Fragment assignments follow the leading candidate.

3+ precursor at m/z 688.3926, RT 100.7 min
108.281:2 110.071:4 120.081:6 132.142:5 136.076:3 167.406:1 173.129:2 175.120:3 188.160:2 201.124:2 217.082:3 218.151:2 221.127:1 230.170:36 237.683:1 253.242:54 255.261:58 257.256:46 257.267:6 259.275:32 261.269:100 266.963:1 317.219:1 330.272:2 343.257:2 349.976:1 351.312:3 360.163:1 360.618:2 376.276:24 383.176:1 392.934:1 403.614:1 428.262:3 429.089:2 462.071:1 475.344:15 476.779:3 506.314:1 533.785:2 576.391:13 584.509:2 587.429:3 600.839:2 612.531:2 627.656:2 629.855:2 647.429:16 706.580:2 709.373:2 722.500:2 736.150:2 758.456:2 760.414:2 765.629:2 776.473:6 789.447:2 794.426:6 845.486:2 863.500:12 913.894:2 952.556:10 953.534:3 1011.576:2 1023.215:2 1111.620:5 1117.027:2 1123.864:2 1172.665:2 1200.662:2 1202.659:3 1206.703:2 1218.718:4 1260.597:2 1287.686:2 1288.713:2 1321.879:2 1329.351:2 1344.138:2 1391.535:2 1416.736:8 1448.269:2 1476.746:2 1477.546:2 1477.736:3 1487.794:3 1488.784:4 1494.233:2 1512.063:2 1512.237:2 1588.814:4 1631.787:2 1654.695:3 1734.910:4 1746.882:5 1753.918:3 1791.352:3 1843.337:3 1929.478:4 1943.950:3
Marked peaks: 376.276 (y1), 475.344 (y2), 576.391 (y3), 647.429 (y4), 776.473 (y5), 863.500 (y6), 1111.620 (y8), 1476.746 (y11), 587.429 (b1), 952.556 (b4), 476.779 (b4^2+), 1200.662 (b6), 600.839 (b6^2+), 1287.686 (b7), 1416.736 (b8), 1487.794 (b9), 1588.814 (b10), 758.456 (y5-18), 845.486 (y6-18), 722.500 (a2), 1172.665 (a6), 120.081 (Imm-F), 136.076 (Imm-Y), 230.170 (tag ion), 1477.736 (y11 isotope)
Possible sequences:
  [TMT6plex]-K[TMT6plex]YSDTFSEATVK[TMT6plex], probability 99%
Elemental formula: C85[13C]12H154N17[15N]3O28 | Precursor error: +0.2 ppm | Share of listed intensity explained: 29% | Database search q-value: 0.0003

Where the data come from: Taxon: Mytilus galloprovincialis. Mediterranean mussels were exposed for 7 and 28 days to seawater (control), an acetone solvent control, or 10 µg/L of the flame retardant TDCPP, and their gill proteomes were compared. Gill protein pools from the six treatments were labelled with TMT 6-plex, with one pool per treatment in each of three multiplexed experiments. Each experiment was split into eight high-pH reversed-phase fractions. Sample details: run type: fraction series; material: gills; mixed conditions: control, solvent control (acetone) and TDCPP 10 µg/L at 7 and 28 days; extract: high pH reversed-phase peptide fraction; fraction: fraction 5. The enzyme used for digestion was trypsin. Data were collected on LTQ Orbitrap Elite.